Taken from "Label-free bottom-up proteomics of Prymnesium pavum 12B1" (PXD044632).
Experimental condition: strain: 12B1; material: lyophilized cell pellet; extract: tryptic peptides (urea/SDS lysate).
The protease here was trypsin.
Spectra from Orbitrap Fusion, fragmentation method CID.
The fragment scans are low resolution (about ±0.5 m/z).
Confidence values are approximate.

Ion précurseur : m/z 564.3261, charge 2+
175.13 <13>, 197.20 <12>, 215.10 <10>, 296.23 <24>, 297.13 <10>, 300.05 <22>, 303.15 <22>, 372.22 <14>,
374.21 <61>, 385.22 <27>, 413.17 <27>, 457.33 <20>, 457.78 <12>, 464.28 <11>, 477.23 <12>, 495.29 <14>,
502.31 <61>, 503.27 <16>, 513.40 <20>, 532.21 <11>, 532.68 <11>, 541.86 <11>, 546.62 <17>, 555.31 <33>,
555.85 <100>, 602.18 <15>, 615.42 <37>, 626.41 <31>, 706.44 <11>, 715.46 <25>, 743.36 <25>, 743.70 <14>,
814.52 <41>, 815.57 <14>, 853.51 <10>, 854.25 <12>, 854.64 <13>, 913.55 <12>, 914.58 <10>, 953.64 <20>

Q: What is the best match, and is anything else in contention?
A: LTVAQLQAQR, probability 0.99

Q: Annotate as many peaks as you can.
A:
175.13 y1
197.20 b2-H2O
215.10 b2
296.23 b3-H2O
303.15 y2
372.22 y6^2
374.21 y3
385.22 b4
457.33 y8^2
495.29 b5-H2O
502.31 y4
503.27 y4 M+1
513.40 b5
555.31 prec-H2O^2
615.42 y5
626.41 b6
743.36 y6
814.52 y7
815.57 y7 M+1
913.55 y8
953.64 b9

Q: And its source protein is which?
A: RRM domain-containing protein (AB1Y20_003890, A0AB34J5Z4), residues 733 to 742.

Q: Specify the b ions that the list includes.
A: b2, b4, b5, b6 and b9.